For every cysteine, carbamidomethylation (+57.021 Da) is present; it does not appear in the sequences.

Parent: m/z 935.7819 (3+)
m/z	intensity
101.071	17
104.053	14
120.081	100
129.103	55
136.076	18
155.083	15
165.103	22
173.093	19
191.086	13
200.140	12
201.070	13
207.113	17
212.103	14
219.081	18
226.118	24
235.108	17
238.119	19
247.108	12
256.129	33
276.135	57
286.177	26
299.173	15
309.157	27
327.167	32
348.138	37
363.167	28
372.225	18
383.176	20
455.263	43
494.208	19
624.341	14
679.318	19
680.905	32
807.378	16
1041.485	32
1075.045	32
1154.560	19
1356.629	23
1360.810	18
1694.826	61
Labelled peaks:
ion	m/z
Q immonium	101.071
M immonium	104.053
F immonium	120.081
Y immonium	136.076
internal PG	155.083
internal TA	173.093
a2+	191.086
internal AK	200.140
b2-H2O+	201.070
internal SF-CO	207.113
b2+	219.081
internal PQ	226.118
internal SF	235.108
internal PGT-H2O	238.119
internal PGT	256.129
internal FQ	276.135
internal PGTA	327.167
b3-H2O+	348.138
internal SFQ	363.167
internal PGTAK	455.263
b4+	494.208
y6+	679.318
y7+	807.378
y9+	1041.485
y20++	1075.045
y10+	1154.560
y12+	1356.629
y15+	1694.826
Top candidate: MSFQYPGTAKPQISDISFQCSLGSR - 0.90
Modified residues: only the fixed ones | Formula: C122H189N33O39S2 | Mass error: -0.8 ppm | Share of listed intensity explained: 74% | Bond coverage: 9 of 24 | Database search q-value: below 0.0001 | From protein: Elongation factor 3 (NCU07922, Q7S9Z6) | Position in protein: 684-708 | Taxon: Neurospora crassa

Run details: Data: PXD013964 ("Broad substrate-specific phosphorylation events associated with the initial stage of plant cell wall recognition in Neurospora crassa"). This sample is of Neurospora crassa origin. Sample details: strain: FGSC 2489; genotype: wild type; medium: Vogel's salts, pre-grown on 2% sucrose; treatment: cellobiose; dose: 0.5%; time: 2 minute. Peptides were produced with trypsin as the protease. Tandem mass spectra were obtained on Q Exactive.